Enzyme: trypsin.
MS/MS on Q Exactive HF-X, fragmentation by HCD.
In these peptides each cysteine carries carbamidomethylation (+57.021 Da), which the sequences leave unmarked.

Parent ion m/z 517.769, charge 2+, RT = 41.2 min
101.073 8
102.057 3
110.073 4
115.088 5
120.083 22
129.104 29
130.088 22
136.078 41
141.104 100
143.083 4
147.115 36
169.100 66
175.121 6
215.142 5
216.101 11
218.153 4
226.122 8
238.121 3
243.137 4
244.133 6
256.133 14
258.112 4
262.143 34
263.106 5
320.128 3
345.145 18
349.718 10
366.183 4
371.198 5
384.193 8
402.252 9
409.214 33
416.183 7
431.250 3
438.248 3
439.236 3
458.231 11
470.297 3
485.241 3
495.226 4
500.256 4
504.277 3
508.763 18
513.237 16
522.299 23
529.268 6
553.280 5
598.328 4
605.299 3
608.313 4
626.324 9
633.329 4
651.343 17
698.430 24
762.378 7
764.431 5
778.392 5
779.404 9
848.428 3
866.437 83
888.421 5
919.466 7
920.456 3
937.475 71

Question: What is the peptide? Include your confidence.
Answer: PASQELFDK (99%)

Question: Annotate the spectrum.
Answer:
101.073,immonium Q
102.057,immonium E
120.083,immonium F
129.104,y1-H2O
130.088,y1-NH3
141.104,a2
147.115,y1
169.100,b2
215.142,int. EL-CO
216.101,int. SQ
238.121,b3-H2O
243.137,int. EL
244.133,y2-H2O
256.133,b3
258.112,int. QE
262.143,y2
263.106,int. FD
345.145,int. SQE
366.183,b4-H2O
371.198,int. QEL
384.193,b4
409.214,y3
416.183,int. ASQE
458.231,int. SQEL
485.241,a5
495.226,b5-H2O
508.763,precursor-H2O^2+
513.237,b5
522.299,y4
598.328,a6
608.313,b6-H2O
626.324,b6
633.329,y5-H2O
651.343,y5
762.378,y6-NH3
779.404,y6
848.428,y7-H2O
866.437,y7
888.421,b8
919.466,y8-H2O
920.456,y8-NH3
937.475,y8

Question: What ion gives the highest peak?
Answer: It is a2 at m/z 141.104: the first 2 residues (PA), charge 1+, minus CO.

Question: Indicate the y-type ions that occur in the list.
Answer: y1, y2, y3, y4, y5, y6, y7 and y8.

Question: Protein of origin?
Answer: UPF0342 protein BTBSAS_90085 (yheA, A0A1D2L2L8, Brochothrix thermosphacta), residues 36 to 44.

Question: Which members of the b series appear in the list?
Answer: b2, b3, b4, b5, b6 and b8.